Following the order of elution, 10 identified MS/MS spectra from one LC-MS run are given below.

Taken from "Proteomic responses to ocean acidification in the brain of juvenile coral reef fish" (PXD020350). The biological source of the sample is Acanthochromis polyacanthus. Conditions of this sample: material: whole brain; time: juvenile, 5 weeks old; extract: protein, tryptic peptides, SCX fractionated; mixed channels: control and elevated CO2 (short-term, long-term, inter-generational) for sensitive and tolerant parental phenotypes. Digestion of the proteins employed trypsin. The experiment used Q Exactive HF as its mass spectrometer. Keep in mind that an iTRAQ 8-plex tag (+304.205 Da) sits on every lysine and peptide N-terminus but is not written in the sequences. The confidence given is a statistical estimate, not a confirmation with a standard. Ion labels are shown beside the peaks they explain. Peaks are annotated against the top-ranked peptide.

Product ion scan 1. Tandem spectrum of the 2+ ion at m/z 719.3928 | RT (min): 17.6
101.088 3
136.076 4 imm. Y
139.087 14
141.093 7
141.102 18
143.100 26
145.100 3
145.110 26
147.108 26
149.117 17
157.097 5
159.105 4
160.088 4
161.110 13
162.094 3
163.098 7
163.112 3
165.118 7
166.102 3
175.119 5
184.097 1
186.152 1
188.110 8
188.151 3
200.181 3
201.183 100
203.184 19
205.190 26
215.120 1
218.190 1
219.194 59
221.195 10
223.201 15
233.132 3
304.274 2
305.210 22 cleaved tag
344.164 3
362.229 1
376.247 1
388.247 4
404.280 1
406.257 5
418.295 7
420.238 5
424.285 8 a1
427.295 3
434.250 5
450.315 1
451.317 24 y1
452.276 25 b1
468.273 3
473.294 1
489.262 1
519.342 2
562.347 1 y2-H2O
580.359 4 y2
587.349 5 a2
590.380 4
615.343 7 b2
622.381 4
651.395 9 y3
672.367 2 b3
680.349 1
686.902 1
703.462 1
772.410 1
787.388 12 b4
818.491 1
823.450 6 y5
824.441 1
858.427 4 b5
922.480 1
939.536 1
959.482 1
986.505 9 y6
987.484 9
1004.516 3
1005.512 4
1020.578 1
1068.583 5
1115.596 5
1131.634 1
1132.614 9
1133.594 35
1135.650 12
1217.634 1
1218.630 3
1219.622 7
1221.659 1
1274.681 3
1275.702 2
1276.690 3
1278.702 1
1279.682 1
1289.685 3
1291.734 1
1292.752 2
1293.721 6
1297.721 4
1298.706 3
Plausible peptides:
  FYGDAEK (very high, 99%)
Explained intensity: 18%
Precursor neutral mass: 1436.771 Da
Residues whose order the peaks leave open: none

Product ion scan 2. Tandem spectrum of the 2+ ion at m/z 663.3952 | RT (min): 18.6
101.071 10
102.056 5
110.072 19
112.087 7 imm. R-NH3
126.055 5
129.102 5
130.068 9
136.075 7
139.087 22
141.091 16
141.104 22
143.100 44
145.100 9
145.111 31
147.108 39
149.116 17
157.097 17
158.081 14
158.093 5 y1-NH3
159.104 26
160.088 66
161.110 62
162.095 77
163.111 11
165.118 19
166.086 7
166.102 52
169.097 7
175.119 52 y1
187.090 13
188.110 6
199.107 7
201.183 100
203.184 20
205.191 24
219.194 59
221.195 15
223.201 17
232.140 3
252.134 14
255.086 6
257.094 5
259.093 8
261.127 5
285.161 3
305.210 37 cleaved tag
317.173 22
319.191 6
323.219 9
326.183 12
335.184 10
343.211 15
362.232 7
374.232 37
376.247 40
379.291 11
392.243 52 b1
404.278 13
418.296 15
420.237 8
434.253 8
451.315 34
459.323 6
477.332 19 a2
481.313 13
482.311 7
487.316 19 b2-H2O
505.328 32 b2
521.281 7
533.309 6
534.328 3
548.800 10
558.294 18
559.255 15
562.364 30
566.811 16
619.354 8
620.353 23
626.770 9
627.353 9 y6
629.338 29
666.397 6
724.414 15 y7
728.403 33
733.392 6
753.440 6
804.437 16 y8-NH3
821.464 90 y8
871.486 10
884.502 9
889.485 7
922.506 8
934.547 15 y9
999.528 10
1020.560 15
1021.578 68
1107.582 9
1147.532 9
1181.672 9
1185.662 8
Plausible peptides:
  SLPPPGIANR (very high, 98%)
Explained intensity: 19%
Source protein: NADH dehydrogenase [ubiquinone] 1 subunit C2 (A0A3Q1GPI8)
Protein positions: 10-19
Precursor neutral mass: 1324.776 Da
Residues whose order the peaks leave open: P5-N9

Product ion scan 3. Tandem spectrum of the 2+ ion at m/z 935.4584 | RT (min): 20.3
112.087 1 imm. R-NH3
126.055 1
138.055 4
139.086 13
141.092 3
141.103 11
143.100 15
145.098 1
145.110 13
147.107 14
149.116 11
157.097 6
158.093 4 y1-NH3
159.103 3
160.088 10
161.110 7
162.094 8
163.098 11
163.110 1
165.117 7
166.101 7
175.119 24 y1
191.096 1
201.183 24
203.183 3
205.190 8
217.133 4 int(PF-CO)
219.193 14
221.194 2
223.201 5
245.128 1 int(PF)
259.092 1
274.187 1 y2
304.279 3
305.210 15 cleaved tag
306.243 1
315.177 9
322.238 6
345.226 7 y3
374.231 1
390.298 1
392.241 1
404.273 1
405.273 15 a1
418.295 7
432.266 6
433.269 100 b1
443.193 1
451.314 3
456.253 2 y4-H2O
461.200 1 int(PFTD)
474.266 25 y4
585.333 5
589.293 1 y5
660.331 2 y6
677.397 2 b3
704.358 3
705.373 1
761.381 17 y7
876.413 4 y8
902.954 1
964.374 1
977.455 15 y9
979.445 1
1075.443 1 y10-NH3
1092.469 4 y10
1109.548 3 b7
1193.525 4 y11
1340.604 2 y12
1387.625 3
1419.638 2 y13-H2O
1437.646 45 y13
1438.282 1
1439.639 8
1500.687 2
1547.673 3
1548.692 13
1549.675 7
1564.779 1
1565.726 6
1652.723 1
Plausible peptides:
  QPFTDTDTADEAVR (very high, 99%)
Explained intensity: 50%
Source protein: Leucine carboxyl methyltransferase 1 (A0A3Q1EY06)
Protein positions: 5-18
Precursor neutral mass: 1868.902 Da
Residues whose order the peaks leave open: none

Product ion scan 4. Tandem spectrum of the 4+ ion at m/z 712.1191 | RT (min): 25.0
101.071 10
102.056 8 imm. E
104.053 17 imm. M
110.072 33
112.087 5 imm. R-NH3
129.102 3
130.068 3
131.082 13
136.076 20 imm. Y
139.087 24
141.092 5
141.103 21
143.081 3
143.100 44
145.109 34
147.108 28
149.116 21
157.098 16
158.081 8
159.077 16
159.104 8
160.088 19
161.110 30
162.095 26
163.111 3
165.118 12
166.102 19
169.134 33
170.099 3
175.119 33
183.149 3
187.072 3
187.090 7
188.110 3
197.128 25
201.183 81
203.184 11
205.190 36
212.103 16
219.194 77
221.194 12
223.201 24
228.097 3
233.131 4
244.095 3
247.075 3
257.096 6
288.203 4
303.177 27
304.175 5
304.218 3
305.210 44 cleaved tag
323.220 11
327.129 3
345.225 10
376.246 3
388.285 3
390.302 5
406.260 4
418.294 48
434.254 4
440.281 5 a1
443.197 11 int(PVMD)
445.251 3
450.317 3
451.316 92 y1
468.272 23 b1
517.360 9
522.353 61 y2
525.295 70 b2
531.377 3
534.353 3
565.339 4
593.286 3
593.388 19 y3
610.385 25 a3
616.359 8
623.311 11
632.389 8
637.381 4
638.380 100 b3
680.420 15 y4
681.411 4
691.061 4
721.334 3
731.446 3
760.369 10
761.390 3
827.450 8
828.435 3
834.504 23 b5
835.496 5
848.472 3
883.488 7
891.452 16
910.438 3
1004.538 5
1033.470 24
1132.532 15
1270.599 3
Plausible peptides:
  YGIPVMDENDNRLGESASAAK (high, 90%)
Explained intensity: 33%
Source protein: Sidoreflexin (A0A3Q1GE95)
Protein positions: 239-259
Precursor neutral mass: 2844.447 Da
Residues whose order the peaks leave open: P4-V5, M6-A17

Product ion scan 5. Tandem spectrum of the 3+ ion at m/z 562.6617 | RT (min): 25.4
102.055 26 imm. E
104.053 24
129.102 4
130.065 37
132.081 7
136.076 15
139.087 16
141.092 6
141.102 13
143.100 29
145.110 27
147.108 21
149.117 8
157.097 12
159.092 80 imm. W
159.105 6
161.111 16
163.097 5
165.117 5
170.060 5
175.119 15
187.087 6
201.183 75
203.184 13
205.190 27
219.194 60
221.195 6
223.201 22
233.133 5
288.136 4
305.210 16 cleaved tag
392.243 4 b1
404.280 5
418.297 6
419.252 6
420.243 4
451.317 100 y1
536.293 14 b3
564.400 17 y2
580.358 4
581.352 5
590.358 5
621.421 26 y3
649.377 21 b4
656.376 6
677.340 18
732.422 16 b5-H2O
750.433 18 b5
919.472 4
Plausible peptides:
  SSGLTWEGLK (very high, 99%)
Explained intensity: 38%
Source protein: Serotransferrin (A0A3Q1FJK2)
Protein positions: 439-448
Precursor neutral mass: 1684.963 Da
Residues whose order the peaks leave open: S2-G3, W6-E7

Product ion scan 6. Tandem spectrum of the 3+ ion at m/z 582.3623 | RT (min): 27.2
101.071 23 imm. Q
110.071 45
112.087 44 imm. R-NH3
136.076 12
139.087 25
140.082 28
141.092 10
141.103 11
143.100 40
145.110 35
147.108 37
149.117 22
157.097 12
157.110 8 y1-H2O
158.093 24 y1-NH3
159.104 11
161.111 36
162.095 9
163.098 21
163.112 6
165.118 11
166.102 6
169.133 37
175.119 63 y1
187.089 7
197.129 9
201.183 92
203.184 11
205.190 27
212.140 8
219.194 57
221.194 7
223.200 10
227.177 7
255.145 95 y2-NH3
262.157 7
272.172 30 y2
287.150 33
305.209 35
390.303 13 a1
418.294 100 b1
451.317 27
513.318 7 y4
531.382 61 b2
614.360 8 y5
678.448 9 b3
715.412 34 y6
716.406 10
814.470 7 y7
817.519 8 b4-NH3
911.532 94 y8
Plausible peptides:
  ILFRPVTTQLPR (very high, 99%)
Explained intensity: 45%
Source protein: Prohibitin (A0A3Q1FWQ2)
Protein positions: 93-104
Precursor neutral mass: 1744.065 Da
Residues whose order the peaks leave open: Q9-L10

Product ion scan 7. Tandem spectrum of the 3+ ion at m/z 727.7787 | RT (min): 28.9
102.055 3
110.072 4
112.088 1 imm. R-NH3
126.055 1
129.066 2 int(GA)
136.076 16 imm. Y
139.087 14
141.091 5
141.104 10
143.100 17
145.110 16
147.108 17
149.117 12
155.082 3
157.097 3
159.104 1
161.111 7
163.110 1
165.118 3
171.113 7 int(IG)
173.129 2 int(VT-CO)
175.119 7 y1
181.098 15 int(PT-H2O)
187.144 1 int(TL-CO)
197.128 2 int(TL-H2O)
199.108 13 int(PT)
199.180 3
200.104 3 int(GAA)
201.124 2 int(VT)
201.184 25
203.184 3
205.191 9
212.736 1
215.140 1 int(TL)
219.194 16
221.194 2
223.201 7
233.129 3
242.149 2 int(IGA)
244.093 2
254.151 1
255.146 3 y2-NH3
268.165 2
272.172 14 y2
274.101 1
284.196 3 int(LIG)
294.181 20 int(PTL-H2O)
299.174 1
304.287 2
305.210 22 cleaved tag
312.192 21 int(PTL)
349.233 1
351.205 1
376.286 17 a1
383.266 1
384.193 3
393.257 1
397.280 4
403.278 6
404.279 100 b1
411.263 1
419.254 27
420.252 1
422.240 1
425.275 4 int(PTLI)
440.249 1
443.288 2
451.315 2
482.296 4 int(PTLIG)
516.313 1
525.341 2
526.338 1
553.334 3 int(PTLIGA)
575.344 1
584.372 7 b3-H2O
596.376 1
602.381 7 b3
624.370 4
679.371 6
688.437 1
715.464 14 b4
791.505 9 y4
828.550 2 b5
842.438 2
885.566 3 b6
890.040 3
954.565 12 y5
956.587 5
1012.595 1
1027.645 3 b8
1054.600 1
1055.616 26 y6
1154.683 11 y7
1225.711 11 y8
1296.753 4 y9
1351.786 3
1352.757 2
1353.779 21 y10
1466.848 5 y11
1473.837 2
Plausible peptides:
  VPTLIGAAVTYSKPR (very high, 99%)
Explained intensity: 59%
Source protein: ATP synthase subunit g (A0A3Q1G1A5)
Protein positions: 12-26
Precursor neutral mass: 2180.314 Da
Residues whose order the peaks leave open: P2-T3, S12-K13

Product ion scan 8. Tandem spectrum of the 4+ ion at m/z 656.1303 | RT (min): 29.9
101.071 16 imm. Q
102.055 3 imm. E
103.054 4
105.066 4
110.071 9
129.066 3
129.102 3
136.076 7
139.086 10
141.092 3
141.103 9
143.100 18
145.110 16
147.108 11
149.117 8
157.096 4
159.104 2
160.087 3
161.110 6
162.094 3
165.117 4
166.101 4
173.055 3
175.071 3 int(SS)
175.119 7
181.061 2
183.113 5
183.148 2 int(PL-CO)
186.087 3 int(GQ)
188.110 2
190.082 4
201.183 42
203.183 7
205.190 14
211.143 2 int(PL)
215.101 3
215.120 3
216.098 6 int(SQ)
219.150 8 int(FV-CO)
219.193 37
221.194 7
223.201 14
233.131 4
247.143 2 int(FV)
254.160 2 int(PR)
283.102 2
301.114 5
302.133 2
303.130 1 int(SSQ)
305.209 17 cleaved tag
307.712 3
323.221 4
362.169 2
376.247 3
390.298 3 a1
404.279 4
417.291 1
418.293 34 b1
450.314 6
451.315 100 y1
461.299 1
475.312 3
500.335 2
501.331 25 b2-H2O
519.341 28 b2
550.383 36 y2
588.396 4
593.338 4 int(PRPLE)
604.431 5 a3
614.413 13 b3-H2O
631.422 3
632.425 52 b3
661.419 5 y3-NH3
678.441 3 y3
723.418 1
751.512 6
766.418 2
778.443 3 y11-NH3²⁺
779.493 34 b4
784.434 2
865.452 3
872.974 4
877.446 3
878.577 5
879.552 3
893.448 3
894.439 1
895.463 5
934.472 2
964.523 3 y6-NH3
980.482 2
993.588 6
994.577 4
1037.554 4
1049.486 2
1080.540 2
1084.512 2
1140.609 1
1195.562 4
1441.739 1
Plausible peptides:
  LTLFVNGQPRPLESSQVK (high, 90%)
Explained intensity: 51%
Precursor neutral mass: 2620.492 Da
Residues whose order the peaks leave open: V5-S15

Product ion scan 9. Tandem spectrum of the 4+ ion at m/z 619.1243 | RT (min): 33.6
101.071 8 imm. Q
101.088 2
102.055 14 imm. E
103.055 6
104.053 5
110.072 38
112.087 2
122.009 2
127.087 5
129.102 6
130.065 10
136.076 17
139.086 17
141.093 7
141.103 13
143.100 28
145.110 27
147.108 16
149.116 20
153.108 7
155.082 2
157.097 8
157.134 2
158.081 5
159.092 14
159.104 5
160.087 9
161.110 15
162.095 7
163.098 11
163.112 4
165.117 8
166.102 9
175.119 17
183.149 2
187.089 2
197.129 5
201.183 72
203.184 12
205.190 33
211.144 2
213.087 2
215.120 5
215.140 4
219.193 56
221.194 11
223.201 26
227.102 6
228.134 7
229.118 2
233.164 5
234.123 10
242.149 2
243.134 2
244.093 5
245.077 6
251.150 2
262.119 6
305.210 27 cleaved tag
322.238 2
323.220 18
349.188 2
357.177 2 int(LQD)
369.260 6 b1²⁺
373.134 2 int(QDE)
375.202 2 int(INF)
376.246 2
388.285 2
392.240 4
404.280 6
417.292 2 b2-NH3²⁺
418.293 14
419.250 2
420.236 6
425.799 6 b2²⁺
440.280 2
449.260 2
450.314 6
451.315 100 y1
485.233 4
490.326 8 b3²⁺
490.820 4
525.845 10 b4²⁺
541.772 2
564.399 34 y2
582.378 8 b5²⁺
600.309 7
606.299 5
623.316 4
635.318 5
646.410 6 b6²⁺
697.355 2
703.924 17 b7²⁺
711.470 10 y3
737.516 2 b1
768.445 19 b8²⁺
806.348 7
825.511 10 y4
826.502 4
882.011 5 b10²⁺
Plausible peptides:
  KIEALQDEINFLK (very high, 99%)
Explained intensity: 29%
Precursor neutral mass: 2472.468 Da
Residues whose order the peaks leave open: none

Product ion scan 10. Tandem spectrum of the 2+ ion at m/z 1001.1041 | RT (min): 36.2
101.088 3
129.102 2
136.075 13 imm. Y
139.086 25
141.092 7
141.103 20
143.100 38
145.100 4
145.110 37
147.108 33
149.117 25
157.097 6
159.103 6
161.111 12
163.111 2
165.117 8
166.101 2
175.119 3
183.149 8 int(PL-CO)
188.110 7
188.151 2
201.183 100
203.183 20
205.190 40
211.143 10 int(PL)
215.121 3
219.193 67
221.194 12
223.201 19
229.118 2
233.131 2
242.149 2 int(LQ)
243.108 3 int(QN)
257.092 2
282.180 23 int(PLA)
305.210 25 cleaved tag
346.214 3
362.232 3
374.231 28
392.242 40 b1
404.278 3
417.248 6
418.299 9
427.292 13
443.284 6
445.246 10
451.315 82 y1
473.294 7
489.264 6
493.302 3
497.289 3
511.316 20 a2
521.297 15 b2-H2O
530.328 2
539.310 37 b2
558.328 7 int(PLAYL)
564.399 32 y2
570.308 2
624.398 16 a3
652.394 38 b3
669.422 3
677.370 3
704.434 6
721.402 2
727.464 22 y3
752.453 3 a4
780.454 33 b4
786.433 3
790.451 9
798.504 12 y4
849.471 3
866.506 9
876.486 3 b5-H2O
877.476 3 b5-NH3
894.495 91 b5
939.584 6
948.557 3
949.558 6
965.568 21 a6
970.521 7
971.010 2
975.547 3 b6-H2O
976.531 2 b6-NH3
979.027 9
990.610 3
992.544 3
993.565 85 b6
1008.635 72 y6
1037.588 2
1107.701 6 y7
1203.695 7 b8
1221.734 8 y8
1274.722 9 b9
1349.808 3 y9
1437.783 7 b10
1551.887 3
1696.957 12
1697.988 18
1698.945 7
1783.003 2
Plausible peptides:
  SFLQNVPLAYLK (very high, 99%)
Explained intensity: 51%
Source protein: NADH dehydrogenase [ubiquinone] 1 alpha subcomplex subunit 10, mitochondrial (A0A3Q1EU96)
Protein positions: 224-235
Precursor neutral mass: 2000.194 Da
Residues whose order the peaks leave open: P7-L8